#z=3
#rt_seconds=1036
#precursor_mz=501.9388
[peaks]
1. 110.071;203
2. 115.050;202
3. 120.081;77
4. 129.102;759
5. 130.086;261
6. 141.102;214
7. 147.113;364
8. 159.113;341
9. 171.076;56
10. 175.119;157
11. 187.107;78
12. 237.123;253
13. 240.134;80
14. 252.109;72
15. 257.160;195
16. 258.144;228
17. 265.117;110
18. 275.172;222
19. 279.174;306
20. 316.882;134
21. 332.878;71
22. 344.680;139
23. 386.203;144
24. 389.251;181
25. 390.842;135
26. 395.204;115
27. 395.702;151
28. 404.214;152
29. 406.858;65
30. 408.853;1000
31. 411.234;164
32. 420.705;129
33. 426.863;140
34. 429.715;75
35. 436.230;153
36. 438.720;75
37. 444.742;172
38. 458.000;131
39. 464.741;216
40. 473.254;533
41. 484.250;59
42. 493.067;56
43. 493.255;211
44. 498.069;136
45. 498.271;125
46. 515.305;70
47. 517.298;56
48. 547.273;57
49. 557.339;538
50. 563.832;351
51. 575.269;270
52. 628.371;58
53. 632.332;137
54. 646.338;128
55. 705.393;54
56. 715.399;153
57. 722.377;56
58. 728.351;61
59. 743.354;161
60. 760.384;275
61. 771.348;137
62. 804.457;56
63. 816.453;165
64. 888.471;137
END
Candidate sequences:
1. SVHNHLTSAPAK[GG]K	99%
Elemental formula: C64H106N22O20 | Theoretical neutral mass: 1502.7954 Da | Error: -0.5 ppm | Matched intensity: 37% | Bonds covered: 8 of 12 | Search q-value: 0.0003 | Residues whose order the peaks leave open: S1-V2, H3-H5, P10-A11
Identified fragments: 147.113 y1, 389.251 y2, 557.339 y4, 279.174 y4 2+, 628.371 y5, 816.453 y7, 187.107 b2, 575.269 b5, 344.680 b6 2+, 395.204 b7 2+, 438.720 b8 2+, 129.102 y1-H2O, 130.086 y1-NH3, 386.203 b7-H2O 2+, 429.715 b8-H2O 2+, 159.113 a2, 547.273 a5, 240.134 internal APA, 411.234 internal PAK[GG], 110.071 H immonium

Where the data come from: This sample is of Mus musculus origin. Protein cleavage by trypsin. The measurements used Q Exactive as the mass spectrometer and HCD for fragmentation.